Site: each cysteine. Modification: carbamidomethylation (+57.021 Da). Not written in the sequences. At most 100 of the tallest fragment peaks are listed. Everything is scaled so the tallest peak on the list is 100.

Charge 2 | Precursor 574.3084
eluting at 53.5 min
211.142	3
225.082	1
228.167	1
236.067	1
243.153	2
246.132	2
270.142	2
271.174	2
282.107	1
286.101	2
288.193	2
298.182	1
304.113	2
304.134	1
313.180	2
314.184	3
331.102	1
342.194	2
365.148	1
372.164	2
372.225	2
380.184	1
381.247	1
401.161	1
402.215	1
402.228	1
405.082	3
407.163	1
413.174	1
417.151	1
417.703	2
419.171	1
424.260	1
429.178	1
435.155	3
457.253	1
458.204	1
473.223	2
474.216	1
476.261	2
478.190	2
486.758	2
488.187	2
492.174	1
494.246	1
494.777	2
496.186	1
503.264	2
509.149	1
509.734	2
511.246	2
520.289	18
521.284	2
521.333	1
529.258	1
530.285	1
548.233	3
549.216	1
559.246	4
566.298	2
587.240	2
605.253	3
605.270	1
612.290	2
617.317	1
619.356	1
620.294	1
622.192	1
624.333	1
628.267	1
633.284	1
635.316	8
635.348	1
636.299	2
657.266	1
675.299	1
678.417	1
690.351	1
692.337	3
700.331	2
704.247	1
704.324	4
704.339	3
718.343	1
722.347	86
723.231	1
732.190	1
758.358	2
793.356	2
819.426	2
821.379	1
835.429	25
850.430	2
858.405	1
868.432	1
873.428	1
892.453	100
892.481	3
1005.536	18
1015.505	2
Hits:
1. AALGISDTMIR, firm, 99%
Mods: none; Elemental formula: C48H86N14O16S; Mass error: -3.9 ppm; Matched intensity: 65%; Neutral mass: 1146.602 Da; Stretches of unproven order: T8-R11
Fragment annotation: 892.453 -> y8, 722.347 -> y6, 835.429 -> y7, 520.289 -> y4, 1005.536 -> y9, 635.316 -> y5, 704.339 -> y6-H2O, 435.155 -> SDTM internal, 271.174 -> y2-NH3, 304.113 -> SDT internal, 286.101 -> SDT-H2O internal, 228.167 -> a3, 402.215 -> y3-NH3

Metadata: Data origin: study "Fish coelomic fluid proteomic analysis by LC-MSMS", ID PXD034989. Cleavage enzyme: trypsin. Analysis was carried out on timsTOF Pro.